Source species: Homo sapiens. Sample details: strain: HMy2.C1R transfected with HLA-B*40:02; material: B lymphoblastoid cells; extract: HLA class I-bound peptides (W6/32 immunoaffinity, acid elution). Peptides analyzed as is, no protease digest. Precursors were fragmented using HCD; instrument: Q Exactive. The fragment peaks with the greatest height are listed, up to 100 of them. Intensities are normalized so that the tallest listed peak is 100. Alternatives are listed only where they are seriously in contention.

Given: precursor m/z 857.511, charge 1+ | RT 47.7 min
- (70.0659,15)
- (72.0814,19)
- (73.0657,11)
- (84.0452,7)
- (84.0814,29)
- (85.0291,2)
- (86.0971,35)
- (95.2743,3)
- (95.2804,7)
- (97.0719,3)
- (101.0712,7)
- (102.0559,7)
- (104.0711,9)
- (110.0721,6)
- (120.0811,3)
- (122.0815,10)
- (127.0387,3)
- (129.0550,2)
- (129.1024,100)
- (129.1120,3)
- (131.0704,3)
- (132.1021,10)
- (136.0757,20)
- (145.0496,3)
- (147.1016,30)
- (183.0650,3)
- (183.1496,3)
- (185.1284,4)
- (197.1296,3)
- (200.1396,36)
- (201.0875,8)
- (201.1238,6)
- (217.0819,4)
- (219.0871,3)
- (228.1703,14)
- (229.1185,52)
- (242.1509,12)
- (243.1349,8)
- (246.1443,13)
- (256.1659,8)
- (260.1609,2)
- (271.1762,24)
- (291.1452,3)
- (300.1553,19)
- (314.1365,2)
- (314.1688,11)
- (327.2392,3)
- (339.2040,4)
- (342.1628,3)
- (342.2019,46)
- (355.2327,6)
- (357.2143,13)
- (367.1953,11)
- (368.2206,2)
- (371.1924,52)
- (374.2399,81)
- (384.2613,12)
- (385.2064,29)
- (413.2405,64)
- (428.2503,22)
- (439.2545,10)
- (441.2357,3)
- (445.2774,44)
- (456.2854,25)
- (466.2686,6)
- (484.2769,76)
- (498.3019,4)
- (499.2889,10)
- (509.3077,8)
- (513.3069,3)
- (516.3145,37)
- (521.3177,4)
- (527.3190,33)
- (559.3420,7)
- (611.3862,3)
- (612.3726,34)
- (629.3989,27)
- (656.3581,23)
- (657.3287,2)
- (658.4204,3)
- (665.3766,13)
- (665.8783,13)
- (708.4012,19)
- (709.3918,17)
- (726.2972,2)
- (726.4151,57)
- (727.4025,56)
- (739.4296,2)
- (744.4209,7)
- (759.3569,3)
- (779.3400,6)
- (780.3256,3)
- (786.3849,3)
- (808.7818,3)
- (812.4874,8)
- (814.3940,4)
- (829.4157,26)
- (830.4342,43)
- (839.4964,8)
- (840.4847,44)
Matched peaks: 72.0814 = Imm-V, 84.0452 = Imm-E-H2O, 84.0814 = Imm-K-NH3, 86.0971 = Imm-L/I, 102.0559 = Imm-E, 132.1021 = y1, 185.1284 = internal IA, 200.1396 = internal AK, 201.1238 = a2, 229.1185 = b2, 243.1349 = internal EI, 246.1443 = y2, 256.1659 = internal IAA, 271.1762 = internal AAK, 314.1688 = internal EIA, 342.2019 = b3, 374.2399 = y3, 384.2613 = internal IAAK, 385.2064 = internal EIAA, 413.2405 = b4, 428.2503 = y4-NH3, 445.2774 = y4, 456.2854 = a5, 466.2686 = b5-H2O, 484.2769 = b5, 499.2889 = y5-NH3, 516.3145 = y5, 612.3726 = b6, 629.3989 = y6, 708.4012 = b7-H2O, 709.3918 = b7-NH3, 726.4151 = b7, 839.4964 = precursor-H2O, 840.4847 = precursor-NH3
Rank 1: VEIAAKNL [high, 99%]
Chemical formula: C38H68N10O12; Calculated mass: 856.5018 Da; Matched intensity: 57%; Bond coverage: 6 of 7; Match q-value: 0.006; Protein match: Peroxisomal acyl-coenzyme A oxidase 1 (ACOX1, Q15067)